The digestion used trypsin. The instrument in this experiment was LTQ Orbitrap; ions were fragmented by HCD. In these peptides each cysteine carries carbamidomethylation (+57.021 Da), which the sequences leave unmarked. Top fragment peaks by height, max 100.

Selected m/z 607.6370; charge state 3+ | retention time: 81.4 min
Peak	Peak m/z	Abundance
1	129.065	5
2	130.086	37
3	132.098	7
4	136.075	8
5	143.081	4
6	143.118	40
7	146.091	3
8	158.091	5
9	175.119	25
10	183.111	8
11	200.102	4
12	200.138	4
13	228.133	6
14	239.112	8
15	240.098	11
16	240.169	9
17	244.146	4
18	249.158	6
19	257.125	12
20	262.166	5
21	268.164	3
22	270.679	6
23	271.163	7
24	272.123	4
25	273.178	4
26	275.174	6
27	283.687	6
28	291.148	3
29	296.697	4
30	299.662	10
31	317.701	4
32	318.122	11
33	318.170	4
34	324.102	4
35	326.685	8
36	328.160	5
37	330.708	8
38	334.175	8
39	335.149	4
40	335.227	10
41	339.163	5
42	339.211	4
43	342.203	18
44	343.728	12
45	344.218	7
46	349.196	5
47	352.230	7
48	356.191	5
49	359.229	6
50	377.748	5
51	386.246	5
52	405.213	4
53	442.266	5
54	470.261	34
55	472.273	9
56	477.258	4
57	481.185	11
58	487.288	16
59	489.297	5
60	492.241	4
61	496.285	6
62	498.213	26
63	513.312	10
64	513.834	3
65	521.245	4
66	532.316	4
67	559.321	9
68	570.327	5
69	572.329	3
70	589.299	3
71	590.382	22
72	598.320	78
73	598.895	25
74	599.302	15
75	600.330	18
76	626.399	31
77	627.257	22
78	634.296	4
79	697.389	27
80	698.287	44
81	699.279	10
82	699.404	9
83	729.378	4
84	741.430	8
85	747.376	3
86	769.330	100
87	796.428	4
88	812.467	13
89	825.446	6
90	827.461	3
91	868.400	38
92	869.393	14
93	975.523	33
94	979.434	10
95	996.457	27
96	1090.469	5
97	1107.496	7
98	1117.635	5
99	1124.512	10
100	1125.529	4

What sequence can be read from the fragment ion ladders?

The neutral mass calculated from the precursor m/z 607.6370 and charge 3+ is 1819.889 Da.

y series from the C-terminal end, starting value H2O + H+ (19.018):
y1 175.119: +156.101 = R
y2 335.149: +160.030 = C(+57.02)
y3 498.213: +163.064 = Y
y4 627.257: +129.044 = E
y5 698.287: +71.030 = A
y6 769.330: +71.043 = A
y7 868.400: +99.070 = V
y8 996.457: +128.057 = Q
y9 1124.512: +128.055 = Q
Intact peptide (MH+) less the final y ion: 696.38 = an unassigned stretch

The b ions, taken from the N-terminus, build up from a proton (1.007):
b2 271.163: +270.156 = a gap that may be N + R (this step gives no order)
b3 342.203: +71.040 = A
b4 470.261: +128.058 = Q
b5 598.320: +128.059 = Q
b6 697.389: +99.069 = V
b7 825.446: +128.057 = Q

Combined: (270.156 Da)AQQVQQVAAEYCR. These steps give only the mass of each gap.

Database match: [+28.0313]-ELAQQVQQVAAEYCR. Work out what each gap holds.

270.156 = [+28.0313]-EL (calculated 270.158)
The whole peptide comes to 1819.889 Da, against 1819.889 measured.

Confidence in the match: fairly high, 90%
Ion assignments: 130.086 a1, 136.075 immonium Y, 143.081 int. AA, 158.091 y1-NH3, 175.119 y1, 200.102 int. AQ, 200.138 int. QV-CO, 228.133 int. QV, 257.125 int. QQ, 271.163 b2, 272.123 int. AAE, 318.122 y2-NH3, 324.102 int. YC, 328.160 int. AQQ, 335.149 y2, 342.203 b3, 356.191 int. QQV, 442.266 a4, 470.261 b4, 481.185 y3-NH3, 498.213 y3, 570.327 a5, 598.320 b5, 627.257 y4, 697.389 b6, 698.287 y5, 769.330 y6, 825.446 b7, 868.400 y7, 979.434 y8-NH3, 996.457 y8, 1107.496 y9-NH3, 1124.512 y9